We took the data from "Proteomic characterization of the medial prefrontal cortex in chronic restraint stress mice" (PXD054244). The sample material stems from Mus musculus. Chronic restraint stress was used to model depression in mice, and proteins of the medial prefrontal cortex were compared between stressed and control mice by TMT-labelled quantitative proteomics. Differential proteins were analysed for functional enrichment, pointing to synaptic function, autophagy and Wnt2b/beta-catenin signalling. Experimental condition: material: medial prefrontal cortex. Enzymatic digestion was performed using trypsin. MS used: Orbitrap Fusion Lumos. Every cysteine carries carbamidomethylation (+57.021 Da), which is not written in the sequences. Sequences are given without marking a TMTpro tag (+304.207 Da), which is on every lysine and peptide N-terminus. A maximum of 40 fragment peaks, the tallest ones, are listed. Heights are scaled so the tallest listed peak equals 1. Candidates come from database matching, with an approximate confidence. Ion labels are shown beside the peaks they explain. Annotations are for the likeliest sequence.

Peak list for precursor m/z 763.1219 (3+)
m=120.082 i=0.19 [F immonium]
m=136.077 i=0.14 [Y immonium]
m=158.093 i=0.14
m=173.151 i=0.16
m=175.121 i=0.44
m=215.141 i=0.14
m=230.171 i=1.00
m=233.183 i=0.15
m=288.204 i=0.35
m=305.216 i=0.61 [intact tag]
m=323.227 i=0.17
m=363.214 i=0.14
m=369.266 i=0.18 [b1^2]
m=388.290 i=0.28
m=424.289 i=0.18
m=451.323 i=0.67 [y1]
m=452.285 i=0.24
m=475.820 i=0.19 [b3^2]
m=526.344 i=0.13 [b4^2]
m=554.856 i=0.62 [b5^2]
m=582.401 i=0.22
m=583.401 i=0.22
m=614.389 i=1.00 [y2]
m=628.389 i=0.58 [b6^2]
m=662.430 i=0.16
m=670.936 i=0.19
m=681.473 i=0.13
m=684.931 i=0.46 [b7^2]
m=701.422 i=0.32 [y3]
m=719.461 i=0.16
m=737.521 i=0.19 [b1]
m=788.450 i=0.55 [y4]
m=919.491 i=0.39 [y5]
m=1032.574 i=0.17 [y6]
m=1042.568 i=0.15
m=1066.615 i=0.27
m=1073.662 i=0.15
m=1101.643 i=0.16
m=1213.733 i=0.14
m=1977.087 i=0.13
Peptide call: KVNTGFLMSSYK (high)
Chemical formula: C86[13C]21H174N18[15N]6O27S
Mass error: +9.2 ppm
Intensity explained: 54%
Cleavages seen: 10 of 11
From protein: Arpin (Arpin, Q9D0A3)
Residues: 90-101
Taxon: Mus musculus
Stretches of unproven order: V2-N3